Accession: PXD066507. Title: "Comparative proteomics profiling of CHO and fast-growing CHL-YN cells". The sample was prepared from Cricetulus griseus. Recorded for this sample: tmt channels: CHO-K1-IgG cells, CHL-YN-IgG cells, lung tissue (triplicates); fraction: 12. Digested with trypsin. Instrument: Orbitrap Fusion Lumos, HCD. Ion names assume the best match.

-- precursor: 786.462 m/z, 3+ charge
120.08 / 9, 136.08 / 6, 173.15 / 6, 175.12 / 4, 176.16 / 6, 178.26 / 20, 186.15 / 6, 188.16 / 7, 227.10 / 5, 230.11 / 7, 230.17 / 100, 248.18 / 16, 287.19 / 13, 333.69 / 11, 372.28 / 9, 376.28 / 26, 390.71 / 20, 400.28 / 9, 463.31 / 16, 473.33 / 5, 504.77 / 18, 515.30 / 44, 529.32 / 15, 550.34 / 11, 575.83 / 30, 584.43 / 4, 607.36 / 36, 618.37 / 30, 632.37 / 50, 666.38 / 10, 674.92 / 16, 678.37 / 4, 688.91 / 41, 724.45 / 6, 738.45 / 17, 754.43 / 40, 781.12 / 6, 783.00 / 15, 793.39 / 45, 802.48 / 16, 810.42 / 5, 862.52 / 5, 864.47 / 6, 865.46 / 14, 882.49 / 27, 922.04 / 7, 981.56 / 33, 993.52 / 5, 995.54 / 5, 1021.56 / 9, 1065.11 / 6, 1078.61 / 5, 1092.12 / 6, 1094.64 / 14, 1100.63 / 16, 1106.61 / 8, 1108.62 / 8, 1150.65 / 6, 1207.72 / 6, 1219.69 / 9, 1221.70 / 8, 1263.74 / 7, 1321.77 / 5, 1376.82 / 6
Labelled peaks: 376.28 -> y1 +K(tmt); 463.31 -> y2 +S; 550.34 -> y3 +S; 607.36 -> y4 +G; 754.43 -> y5 +F; 882.49 -> y6 +Q; 981.56 -> y7 +V; 1094.64 -> y8 +I; 1207.72 -> y9 +L; 783.00 -> y10^2+ +K(tmt); 922.04 -> y12^2+ +YD; 287.19 -> b1 +(tmt)-G; 400.28 -> b2 +I; 515.30 -> b3 +D; 678.37 -> b4 +Y; 793.39 -> b5 +D; 1150.65 -> b6 +K(tmt); 575.83 -> b6^2+; 1263.74 -> b7 +L; 632.37 -> b7^2+; 1376.82 -> b8 +I; 688.91 -> b8^2+; 738.45 -> b9^2+ +V; 802.48 -> b10^2+ +Q; 864.47 -> y6-H2O; 865.46 -> y6-NH3; 372.28 -> a2; 584.43 -> internal-K(tmt)LI; 120.08 -> immonium F; 136.08 -> immonium Y; 230.17 -> whole tag
Putative peptide: (tmt)-GIDYDK(tmt)LIVQFGSSK(tmt) (near certain, 99%)
Calculated mass: 2356.3611 Da
Share of listed intensity explained: 68%
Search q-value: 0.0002
Protein match: Tryptophan--tRNA ligase, cytoplasmic (Wars1, A0A8C2MNR7)
Protein positions: 101-115
Taxon: Cricetulus griseus